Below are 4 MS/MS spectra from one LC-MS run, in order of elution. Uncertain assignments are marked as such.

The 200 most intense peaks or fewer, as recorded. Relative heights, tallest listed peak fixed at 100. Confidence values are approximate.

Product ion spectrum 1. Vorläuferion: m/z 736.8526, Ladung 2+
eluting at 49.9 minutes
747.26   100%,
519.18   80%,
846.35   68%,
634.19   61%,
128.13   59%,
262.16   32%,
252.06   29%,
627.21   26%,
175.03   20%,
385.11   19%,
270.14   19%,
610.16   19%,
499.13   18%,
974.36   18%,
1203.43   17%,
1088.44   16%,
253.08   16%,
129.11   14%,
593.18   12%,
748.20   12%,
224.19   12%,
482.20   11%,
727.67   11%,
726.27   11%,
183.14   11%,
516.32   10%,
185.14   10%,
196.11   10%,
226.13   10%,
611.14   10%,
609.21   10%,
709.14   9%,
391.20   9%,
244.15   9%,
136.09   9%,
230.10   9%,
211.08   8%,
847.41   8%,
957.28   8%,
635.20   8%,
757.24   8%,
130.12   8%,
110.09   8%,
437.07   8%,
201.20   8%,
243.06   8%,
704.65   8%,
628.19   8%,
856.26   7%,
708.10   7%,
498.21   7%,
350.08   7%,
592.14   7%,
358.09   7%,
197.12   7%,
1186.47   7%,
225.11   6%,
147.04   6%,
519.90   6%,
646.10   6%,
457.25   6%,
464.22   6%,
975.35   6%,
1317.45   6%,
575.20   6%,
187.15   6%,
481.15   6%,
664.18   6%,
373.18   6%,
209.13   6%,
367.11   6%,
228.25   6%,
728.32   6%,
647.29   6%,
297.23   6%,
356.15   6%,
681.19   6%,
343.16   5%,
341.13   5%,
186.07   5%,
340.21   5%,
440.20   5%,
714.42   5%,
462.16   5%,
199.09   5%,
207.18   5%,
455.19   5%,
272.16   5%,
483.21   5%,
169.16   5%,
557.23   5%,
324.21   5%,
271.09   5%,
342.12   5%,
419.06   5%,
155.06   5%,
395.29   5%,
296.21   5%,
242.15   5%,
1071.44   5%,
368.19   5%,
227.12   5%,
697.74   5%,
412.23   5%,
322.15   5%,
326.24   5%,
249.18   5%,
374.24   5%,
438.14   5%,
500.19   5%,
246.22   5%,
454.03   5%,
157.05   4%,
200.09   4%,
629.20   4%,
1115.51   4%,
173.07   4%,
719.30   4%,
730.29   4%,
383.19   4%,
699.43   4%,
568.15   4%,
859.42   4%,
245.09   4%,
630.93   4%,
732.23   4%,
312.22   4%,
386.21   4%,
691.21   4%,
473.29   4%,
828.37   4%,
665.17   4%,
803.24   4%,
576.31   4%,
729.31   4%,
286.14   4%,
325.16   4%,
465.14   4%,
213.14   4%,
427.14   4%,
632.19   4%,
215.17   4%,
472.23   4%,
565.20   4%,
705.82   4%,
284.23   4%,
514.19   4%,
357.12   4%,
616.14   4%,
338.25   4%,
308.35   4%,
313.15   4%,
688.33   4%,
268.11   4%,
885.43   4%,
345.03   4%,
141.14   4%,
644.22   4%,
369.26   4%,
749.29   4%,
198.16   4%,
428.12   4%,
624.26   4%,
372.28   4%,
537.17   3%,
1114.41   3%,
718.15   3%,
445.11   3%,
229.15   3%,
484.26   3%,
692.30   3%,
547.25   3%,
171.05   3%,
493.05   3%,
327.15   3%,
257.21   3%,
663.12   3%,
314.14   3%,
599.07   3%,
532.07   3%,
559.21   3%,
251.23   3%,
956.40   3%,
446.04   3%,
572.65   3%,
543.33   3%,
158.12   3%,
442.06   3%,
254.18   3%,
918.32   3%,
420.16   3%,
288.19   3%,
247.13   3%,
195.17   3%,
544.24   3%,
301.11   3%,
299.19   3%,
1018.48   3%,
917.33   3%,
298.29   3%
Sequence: none found

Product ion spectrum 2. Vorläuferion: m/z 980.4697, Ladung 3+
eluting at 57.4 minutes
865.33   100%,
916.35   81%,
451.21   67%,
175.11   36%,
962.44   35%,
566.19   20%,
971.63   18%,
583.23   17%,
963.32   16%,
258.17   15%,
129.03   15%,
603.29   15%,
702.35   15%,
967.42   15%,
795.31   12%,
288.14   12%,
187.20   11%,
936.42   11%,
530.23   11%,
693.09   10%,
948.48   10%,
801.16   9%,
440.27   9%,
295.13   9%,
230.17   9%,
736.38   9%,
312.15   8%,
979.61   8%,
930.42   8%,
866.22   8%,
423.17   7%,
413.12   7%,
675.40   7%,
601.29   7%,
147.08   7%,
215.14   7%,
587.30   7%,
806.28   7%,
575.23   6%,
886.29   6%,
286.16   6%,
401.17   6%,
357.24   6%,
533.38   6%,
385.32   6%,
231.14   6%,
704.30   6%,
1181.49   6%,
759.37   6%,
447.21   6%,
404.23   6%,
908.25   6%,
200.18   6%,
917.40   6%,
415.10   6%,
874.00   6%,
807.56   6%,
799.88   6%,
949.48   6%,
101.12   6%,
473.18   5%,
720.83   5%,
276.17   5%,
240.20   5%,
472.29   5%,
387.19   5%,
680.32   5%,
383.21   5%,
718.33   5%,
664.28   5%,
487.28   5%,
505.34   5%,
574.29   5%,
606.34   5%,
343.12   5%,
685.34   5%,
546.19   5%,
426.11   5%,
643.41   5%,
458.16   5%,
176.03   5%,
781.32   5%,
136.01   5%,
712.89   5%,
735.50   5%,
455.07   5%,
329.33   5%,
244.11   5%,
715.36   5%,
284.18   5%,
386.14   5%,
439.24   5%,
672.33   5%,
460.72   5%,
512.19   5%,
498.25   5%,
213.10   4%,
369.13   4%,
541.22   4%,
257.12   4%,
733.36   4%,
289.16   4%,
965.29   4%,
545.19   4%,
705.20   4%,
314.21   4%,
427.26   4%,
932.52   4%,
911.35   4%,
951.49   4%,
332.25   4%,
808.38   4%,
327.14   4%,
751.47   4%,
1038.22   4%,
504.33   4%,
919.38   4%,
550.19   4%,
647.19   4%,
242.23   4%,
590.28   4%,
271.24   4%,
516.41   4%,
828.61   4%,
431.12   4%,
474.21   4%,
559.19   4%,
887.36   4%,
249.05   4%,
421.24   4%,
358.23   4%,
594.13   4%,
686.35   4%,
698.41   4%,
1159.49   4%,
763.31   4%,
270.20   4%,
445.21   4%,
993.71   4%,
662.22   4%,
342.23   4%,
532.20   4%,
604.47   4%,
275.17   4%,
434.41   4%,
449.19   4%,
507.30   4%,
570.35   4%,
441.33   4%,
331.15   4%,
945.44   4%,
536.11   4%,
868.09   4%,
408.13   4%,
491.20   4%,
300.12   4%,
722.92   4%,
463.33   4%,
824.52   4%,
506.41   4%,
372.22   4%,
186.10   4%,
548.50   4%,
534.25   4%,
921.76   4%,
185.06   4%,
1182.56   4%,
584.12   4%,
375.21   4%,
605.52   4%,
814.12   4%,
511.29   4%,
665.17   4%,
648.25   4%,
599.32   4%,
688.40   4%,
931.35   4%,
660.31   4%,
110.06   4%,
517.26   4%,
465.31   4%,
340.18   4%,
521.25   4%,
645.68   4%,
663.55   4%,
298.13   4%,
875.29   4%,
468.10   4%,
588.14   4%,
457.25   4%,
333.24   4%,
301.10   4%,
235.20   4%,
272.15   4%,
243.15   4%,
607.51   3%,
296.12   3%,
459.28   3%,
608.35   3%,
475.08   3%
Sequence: no reliable match

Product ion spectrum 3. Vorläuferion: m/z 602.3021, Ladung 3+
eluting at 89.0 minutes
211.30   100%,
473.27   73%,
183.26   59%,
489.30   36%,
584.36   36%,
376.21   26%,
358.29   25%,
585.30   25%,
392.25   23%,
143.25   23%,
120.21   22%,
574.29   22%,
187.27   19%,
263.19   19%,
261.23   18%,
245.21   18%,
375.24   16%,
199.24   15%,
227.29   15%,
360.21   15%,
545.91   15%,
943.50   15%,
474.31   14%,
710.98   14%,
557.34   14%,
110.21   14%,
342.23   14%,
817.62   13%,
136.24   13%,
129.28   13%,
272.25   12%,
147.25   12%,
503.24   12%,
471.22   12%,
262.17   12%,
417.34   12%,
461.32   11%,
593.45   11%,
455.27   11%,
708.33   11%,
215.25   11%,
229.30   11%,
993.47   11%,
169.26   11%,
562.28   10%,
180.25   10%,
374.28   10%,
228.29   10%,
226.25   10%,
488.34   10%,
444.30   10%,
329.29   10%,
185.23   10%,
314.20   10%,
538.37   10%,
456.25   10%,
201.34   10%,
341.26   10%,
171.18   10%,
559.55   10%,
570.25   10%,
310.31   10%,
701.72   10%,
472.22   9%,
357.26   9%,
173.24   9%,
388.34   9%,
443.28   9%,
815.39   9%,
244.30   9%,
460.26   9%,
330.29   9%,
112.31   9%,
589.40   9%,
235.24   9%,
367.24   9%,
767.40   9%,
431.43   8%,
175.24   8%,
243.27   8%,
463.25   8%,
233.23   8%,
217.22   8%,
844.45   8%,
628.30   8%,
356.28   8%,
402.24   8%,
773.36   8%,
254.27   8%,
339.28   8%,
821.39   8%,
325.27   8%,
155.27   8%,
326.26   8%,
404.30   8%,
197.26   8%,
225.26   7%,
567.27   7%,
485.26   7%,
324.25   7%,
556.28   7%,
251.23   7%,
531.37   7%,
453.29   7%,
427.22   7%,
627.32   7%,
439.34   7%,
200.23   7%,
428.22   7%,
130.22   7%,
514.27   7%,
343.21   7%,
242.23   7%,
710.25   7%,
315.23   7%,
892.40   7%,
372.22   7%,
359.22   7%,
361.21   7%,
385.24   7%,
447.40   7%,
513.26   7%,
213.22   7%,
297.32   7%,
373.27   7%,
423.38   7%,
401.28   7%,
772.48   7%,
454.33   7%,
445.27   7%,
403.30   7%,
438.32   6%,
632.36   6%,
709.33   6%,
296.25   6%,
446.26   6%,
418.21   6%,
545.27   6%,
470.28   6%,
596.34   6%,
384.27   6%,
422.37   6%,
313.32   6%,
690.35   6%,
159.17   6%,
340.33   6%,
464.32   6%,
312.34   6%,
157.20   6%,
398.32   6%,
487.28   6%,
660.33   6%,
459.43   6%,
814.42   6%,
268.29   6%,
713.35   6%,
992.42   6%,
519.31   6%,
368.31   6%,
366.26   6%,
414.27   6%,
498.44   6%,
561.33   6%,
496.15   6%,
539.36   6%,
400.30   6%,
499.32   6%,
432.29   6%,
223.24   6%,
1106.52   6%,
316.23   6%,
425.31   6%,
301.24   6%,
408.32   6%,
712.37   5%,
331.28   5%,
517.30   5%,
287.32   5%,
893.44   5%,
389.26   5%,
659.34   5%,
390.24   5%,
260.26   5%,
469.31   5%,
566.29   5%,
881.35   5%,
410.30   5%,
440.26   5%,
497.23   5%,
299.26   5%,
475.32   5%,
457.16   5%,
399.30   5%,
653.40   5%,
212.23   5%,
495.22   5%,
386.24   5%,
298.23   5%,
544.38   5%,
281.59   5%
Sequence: no confident match

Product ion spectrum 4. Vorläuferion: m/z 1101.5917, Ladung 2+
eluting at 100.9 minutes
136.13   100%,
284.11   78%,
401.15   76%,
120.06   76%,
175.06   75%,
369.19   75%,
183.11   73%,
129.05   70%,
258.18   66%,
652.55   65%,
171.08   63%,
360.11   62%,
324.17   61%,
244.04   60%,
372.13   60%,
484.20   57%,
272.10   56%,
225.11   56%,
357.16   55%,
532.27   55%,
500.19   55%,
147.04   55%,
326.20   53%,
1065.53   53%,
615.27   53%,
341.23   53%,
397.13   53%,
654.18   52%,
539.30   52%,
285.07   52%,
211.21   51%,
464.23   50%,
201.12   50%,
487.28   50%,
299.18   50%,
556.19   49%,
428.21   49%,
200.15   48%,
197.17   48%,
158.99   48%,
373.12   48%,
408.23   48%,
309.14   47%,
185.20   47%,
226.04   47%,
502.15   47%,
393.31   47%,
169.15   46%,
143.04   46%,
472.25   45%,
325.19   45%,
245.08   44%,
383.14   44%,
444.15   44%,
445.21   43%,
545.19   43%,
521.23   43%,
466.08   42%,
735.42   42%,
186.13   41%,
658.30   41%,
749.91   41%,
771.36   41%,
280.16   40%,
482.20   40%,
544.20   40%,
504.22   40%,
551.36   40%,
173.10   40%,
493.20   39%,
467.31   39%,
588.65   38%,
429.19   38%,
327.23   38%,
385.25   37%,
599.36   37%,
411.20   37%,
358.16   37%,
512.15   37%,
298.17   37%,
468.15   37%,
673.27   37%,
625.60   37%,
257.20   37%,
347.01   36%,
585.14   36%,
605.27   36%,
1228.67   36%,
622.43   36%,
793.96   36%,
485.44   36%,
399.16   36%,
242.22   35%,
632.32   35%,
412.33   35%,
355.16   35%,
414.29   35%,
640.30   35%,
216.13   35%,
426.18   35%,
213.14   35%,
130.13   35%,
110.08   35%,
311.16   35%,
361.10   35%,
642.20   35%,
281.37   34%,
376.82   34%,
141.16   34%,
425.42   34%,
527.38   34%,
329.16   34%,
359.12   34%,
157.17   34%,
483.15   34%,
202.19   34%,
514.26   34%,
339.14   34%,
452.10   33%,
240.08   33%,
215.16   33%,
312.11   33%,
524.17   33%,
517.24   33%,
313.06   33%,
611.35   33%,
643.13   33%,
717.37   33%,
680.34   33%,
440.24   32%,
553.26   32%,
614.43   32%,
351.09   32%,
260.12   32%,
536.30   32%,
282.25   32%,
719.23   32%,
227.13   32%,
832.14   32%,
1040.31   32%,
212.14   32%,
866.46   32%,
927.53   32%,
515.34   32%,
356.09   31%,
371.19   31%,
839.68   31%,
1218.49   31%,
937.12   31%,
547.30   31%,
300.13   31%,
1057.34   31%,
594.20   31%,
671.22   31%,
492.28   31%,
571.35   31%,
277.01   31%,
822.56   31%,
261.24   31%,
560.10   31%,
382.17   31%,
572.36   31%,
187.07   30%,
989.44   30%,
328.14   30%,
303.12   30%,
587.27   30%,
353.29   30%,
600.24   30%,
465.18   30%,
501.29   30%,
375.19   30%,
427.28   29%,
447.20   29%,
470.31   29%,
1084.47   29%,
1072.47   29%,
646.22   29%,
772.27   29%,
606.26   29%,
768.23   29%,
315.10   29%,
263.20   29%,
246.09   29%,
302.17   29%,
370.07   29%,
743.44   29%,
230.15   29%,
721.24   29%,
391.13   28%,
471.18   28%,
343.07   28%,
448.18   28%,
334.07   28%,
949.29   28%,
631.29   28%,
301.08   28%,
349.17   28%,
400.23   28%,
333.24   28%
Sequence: no peptide assigned

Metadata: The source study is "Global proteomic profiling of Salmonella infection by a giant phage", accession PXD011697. The sample was prepared from Salmonella phage SPN3US. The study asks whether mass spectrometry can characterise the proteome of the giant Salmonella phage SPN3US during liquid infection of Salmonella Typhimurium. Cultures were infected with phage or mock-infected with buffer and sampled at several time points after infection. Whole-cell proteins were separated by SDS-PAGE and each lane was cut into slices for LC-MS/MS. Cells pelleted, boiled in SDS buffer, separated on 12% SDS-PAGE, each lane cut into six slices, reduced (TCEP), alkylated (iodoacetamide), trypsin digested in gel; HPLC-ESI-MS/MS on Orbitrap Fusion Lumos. Sample details: material: cells; medium: M9CA medium with glucose. Enzymatic digestion was performed using trypsin. Data were collected on Orbitrap Fusion Lumos. Expect fragment mass errors of up to 0.5 m/z.